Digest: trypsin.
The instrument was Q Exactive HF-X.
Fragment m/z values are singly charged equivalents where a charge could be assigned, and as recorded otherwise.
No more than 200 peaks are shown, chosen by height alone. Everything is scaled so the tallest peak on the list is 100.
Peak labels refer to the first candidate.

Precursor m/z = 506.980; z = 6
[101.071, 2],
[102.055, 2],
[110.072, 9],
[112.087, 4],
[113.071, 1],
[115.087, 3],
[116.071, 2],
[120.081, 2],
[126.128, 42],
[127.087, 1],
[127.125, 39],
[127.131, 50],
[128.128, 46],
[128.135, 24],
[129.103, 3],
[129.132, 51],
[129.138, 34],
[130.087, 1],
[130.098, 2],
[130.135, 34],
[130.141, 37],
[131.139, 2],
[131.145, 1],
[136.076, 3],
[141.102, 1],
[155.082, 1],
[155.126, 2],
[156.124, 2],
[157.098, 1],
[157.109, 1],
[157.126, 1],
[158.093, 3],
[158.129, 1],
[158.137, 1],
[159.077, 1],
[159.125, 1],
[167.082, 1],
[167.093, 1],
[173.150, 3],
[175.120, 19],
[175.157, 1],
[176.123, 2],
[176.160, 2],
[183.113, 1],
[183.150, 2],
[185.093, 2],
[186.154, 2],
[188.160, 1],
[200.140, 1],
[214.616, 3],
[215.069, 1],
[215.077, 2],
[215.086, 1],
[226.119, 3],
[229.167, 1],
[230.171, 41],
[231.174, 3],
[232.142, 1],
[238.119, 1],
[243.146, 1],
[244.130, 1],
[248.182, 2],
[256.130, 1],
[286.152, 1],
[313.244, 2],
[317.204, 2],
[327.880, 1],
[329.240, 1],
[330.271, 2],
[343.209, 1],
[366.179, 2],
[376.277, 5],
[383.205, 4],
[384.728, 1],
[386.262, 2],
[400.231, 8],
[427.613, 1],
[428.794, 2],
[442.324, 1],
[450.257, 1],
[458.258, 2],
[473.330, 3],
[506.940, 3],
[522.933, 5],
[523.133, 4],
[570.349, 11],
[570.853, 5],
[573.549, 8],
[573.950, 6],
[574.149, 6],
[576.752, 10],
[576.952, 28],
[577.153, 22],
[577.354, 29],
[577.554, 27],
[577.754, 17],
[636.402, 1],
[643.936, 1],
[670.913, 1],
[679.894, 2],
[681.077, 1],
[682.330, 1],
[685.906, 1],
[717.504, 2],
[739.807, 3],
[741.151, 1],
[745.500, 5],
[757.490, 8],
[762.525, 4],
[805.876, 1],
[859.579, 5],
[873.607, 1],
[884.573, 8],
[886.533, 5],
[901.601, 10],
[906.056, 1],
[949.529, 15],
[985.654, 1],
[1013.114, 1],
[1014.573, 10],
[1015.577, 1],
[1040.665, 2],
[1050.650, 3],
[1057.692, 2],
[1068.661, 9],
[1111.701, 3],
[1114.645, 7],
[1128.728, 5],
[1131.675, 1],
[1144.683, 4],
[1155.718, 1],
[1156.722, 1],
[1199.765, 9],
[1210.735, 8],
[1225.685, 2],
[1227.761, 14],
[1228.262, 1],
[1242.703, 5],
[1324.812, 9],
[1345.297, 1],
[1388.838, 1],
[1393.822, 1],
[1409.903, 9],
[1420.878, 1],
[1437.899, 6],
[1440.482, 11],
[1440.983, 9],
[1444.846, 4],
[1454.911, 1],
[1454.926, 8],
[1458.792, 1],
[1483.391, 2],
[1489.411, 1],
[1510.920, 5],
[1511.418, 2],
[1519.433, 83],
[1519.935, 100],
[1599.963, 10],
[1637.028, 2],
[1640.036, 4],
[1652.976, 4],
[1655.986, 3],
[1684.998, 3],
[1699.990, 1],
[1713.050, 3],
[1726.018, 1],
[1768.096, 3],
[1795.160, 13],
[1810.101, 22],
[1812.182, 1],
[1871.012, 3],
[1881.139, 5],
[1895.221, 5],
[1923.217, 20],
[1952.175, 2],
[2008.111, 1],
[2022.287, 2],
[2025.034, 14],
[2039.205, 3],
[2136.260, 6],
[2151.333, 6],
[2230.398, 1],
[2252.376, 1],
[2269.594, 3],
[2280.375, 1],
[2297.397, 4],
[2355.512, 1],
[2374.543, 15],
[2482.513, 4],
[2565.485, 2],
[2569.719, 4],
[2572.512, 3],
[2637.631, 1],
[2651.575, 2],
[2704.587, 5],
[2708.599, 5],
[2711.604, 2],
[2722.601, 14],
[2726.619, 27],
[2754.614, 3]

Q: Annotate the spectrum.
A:
Imm-Q	101.071
Imm-E	102.055
Imm-R-NH3	112.087
tag reporter	126.128
tag reporter	127.125
tag reporter	127.131
tag reporter	128.128
tag reporter	128.135
tag reporter	129.132
tag reporter	129.138
tag reporter	130.135
tag reporter	130.141
tag reporter	131.139
tag reporter	131.145
y1-H2O	157.109
y1-NH3	158.093
y1	175.120
y1 13C	176.123
cleaved tag	230.171
cleaved tag 13C	231.174
internal PSA-H2O	238.119
internal PSA	256.130
y2-NH3	286.152
b1	317.204
y3-NH3	383.205
y3	400.231
b7-NH3²⁺	570.349
b7-NH3²⁺ 13C	570.853
a3	717.504
b3	745.500
y4	757.490
a4	873.607
b4-NH3	884.573
y5	886.533
b4	901.601
b6-NH3	1068.661
y7	1114.645
a7	1128.728
b15-H2O²⁺	1131.675
b7	1156.722
a8	1199.765
b8-NH3	1210.735
y8-NH3	1225.685
b8	1227.761
y8	1242.703
b9	1324.812
a10	1409.903
b10-NH3	1420.878
b10	1437.899
y9	1599.963
y10	1713.050
b11	1795.160
y11	1810.101
y12	1881.139
a12	1895.221
b12	1923.217
y13	1952.175
b13	2022.287
y14	2039.205
y15	2136.260
b14	2151.333
a15	2252.376
b15	2280.375
b16	2637.631

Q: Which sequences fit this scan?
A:
- [TMT6plex]-SAK[TMT6plex]RPSAAPIK[TMT6plex]QVEEK[TMT6plex]PQR (prob. 0.99)